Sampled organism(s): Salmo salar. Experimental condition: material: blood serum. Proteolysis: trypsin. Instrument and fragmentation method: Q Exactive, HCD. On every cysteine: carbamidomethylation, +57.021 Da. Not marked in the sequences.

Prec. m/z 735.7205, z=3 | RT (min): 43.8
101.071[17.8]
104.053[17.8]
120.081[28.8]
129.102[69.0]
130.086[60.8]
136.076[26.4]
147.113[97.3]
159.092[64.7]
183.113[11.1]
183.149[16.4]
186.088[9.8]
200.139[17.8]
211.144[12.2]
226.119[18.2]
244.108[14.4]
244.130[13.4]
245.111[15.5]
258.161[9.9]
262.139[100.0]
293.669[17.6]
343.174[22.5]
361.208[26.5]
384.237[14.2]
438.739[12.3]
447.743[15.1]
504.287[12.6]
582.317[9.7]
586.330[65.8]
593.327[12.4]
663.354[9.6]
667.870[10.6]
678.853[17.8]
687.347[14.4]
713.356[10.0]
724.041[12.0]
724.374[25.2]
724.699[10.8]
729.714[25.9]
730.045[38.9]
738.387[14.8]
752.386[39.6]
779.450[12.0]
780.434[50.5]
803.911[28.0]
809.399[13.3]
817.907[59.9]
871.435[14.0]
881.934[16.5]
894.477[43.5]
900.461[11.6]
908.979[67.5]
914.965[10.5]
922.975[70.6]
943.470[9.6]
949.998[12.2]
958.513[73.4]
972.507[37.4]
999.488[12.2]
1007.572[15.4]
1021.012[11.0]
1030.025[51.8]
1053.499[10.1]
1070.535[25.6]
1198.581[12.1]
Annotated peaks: none
Putative peptide: no peptide assigned
Precursor neutral mass: 2204.140 Da